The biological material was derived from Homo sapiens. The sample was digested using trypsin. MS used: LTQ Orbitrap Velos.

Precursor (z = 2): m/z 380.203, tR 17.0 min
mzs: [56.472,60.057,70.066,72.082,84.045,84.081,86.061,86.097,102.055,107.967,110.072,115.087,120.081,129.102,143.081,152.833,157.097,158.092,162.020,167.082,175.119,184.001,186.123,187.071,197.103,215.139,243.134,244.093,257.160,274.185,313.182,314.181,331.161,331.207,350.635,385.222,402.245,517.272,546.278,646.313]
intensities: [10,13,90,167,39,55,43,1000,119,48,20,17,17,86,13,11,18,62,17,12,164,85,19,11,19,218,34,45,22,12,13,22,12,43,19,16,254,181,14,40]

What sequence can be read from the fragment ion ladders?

Converting the precursor at m/z 380.203 (2+) to neutral mass gives 758.391 Da.

y series, reading in from the C-terminus, initial value water plus a proton (19.018):
y1 175.119: +156.101 = R
y2 274.185: +99.066 = V
y3 331.207: +57.022 = G
y4 402.245: +71.038 = A
y5 517.272: +115.027 = D
y6 646.313: +129.041 = E
Difference between MH+ and the last y ion: 113.09 = L/I

The match is the peptide LEDAGVR. Its calculated mass is 758.392 Da. Caveat: nothing in these steps tells L from I.

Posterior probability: 0.99
Annotated peaks: 86.10 is immonium L/I, 402.25 is y4, 215.14 is a2, 517.27 is y5, 72.08 is immonium V, 175.12 is y1, 102.06 is immonium E, 129.10 is internal-GV-CO, 158.09 is y1-NH3, 244.09 is internal-DAG, 331.21 is y3, 646.31 is y6, 84.05 is immonium E-H2O, 243.13 is b2, 257.16 is y2-NH3, 314.18 is y3-NH3, 157.10 is internal-GV, 385.22 is y4-NH3, 274.19 is y2, 187.07 is internal-DA